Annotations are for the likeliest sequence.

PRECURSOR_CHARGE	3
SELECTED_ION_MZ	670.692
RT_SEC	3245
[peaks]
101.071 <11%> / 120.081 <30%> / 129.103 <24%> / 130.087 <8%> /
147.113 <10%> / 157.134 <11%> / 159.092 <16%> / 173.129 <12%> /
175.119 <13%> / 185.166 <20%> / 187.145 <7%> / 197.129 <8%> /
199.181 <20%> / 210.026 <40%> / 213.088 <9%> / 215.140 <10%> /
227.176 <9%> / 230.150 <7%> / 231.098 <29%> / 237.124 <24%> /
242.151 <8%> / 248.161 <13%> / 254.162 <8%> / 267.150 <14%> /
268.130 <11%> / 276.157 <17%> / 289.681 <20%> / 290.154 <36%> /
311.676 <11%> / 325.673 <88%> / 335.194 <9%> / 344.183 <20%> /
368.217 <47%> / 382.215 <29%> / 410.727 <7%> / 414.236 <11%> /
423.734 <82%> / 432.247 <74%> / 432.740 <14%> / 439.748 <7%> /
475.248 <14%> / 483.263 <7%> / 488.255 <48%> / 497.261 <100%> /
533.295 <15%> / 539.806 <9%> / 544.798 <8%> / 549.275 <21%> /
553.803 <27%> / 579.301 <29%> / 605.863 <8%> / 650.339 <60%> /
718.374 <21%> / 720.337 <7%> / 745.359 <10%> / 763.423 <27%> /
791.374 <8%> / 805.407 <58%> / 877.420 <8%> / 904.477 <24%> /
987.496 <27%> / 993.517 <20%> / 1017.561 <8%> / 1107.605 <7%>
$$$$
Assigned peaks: 147.113 -> y1 +K; 248.161 -> y2 +T; 335.194 -> y3 +S; 432.247 -> y4 +P; 533.295 -> y5 +T; 267.150 -> y5^2+; 718.374 -> y7 +GQ; 805.407 -> y8 +S; 904.477 -> y9 +V; 1017.561 -> y10 +L; 579.301 -> b5; 290.154 -> b5^2+; 650.339 -> b6 +A; 325.673 -> b6^2+; 763.423 -> b7 +I; 382.215 -> b7^2+; 432.740 -> b8^2+ +T; 993.517 -> b9 +E; 497.261 -> b9^2+; 553.803 -> b10^2+ +L; 129.103 -> y1-18; 130.087 -> y1-17; 230.150 -> y2-18; 414.236 -> y4-18; 423.734 -> b8-18^2+; 488.255 -> b9-18^2+; 544.798 -> b10-18^2+; 187.145 -> int IT-28; 197.129 -> int IT-18; 213.088 -> int TE-18; 215.140 -> int IT; 231.098 -> int TE; 344.183 -> int ITE; 101.071 -> imm(Q)
Peptide matches:
1) N[Deamidated]GRIHAITELVSGQTPSTK, very likely
Formula: C85H144N26O30 | Matched intensity: 68%

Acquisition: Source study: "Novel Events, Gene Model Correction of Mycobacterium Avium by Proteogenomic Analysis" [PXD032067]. Sample origin: Mycobacterium avium 104. The sample: strain: 104 (cyan fluorescent protein plasmid); material: cells (cell pellet lysate); medium: 7H9 with albumin dextrose catalase, glycerol, Tween80, kanamycin; time: mid-log phase. The proteins had been digested by trypsin. Mass spectrometer used: Orbitrap Fusion.